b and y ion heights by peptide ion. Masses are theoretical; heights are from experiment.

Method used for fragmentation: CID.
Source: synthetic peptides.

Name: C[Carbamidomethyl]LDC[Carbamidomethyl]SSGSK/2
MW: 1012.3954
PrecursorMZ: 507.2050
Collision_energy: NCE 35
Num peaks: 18
147.113 4 y1
233.119 1 y5²⁺
234.145 11 y2
274.122 2 b2
291.166 26 y3
313.134 2 y6²⁺
370.648 61 y7²⁺
378.198 39 y4
389.149 22 b3
465.230 74 y5
549.180 17 b4
625.261 100 y6
636.212 11 b5
723.244 9 b6
740.288 58 y7
780.265 2 b7
853.372 2 y8
867.297 5 b8

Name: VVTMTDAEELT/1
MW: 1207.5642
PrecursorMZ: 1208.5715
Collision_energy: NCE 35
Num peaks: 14
431.232 1 b4
491.235 1 y4
532.280 1 b5
562.272 1 y5
647.307 3 b6
677.299 1 y6
718.344 5 b7
778.346 4 y7
847.387 13 b8
909.387 2 y8
976.429 41 b9
1010.435 4 y9
1089.513 100 b10
1109.503 1 y10

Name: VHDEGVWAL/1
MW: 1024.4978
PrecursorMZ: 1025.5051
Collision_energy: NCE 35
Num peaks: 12
352.162 3 b3
389.218 2 y3
481.204 5 b4
488.287 1 y4
538.226 9 b5
545.308 1 y5
637.294 52 b6
674.351 2 y6
789.378 4 y7
823.373 60 b7
894.410 100 b8
926.437 3 y8

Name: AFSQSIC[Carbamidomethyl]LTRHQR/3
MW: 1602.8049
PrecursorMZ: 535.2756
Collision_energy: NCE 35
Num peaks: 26
152.092 1 y2²⁺
175.119 2 y1
219.113 9 b2
303.178 1 y2
306.145 3 b3
349.196 1 y5²⁺
405.738 3 y6²⁺
434.203 4 b4
440.236 2 y3
485.754 16 y7²⁺
521.235 3 b5
542.296 2 y8²⁺
582.795 1 b10²⁺
585.812 20 y9²⁺
596.338 5 y4
634.320 1 b6
649.841 12 y10²⁺
651.325 1 b11²⁺
693.357 100 y11²⁺
697.385 3 y5
715.354 2 b12²⁺
766.891 2 y12²⁺
794.350 2 b7
810.469 1 y6
907.434 1 b8
970.500 1 y7

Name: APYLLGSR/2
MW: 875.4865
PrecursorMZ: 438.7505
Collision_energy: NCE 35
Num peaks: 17
169.097 10 b2
175.119 2 y1
216.632 1 y4²⁺
262.151 5 y2
273.174 1 y5²⁺
319.172 56 y3
332.160 19 b3
354.706 18 y6²⁺
403.232 100 y7²⁺
432.257 63 y4
445.245 8 b4
545.341 36 y5
558.329 33 b5
615.350 3 b6
702.382 1 b7
708.404 51 y6
805.457 3 y7

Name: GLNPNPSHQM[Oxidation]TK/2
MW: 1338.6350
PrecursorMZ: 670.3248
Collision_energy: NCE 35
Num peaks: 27
248.160 1 y2
285.156 4 b3
374.176 1 y6²⁺
382.208 1 b4
395.196 2 y3
409.201 1 b8²⁺
422.703 4 y7²⁺
473.230 1 b9²⁺
479.724 7 y8²⁺
496.251 16 b5
523.254 5 y4
528.251 100 y9²⁺
585.272 38 y10²⁺
593.304 1 b6
597.272 2 b11²⁺
641.814 1 y11²⁺
660.313 5 y5
680.336 1 b7
747.345 3 y6
817.395 7 b8
844.398 53 y7
945.454 4 b9
958.441 5 y8
1055.494 35 y9
1092.489 3 b10
1169.537 1 y10
1193.537 3 b11

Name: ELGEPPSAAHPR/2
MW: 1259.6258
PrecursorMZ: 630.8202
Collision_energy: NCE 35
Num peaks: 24
243.134 2 b2
272.172 9 y2
300.155 3 b3
368.198 6 y7²⁺
409.231 6 y3
416.725 100 y8²⁺
429.198 12 b4
480.268 7 y4
481.246 3 y9²⁺
495.238 4 b10²⁺
509.757 8 y10²⁺
526.251 1 b5
551.305 5 y5
566.299 4 y11²⁺
638.337 3 y6
735.390 8 y7
781.373 4 b8
832.442 96 y8
852.410 3 b9
961.485 2 y9
989.469 8 b10
1018.506 5 y10
1086.521 2 b11
1131.591 17 y11

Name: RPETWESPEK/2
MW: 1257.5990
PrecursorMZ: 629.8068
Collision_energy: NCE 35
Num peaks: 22
254.161 11 b2
276.155 3 y2
373.208 34 y3
383.204 7 b3
388.185 1 y6²⁺
400.190 1 b6²⁺
443.706 2 b7²⁺
460.240 68 y4
484.251 6 b4
492.233 3 b8²⁺
503.230 1 y8²⁺
551.756 2 y9²⁺
589.283 5 y5
670.331 11 b5
775.362 4 y6
799.373 100 b6
876.410 13 y7
886.405 73 b7
983.458 1 b8
1005.452 12 y8
1102.505 14 y9
1112.501 43 b9

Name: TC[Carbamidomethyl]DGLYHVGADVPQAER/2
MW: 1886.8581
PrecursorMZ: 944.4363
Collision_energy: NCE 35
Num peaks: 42
262.086 1 b2
304.162 1 y2
375.199 1 y3
377.113 1 b3
434.134 1 b4
443.225 1 y8²⁺
502.219 1 b9²⁺
503.257 1 y4
521.270 1 y10²⁺
547.218 2 b5
589.799 3 y11²⁺
595.251 1 b11²⁺
600.310 36 y5
671.331 3 y12²⁺
693.311 2 b13²⁺
699.378 100 y6
710.281 3 b6
727.873 1 y13²⁺
756.384 20 y14²⁺
757.341 10 b14²⁺
813.897 6 y15²⁺
814.405 15 y7
847.340 23 b7
857.380 1 b16²⁺
885.442 8 y8
893.912 2 y16²⁺
942.464 1 y9
946.409 2 b8
1003.430 5 b9
1041.532 33 y10
1074.467 7 b10
1178.591 37 y11
1189.494 36 b11
1288.563 23 b12
1341.655 15 y12
1385.615 1 b13
1454.739 1 y13
1511.760 1 y14
1513.674 1 b14
1584.711 1 b15
1626.787 1 y15
1713.754 3 b16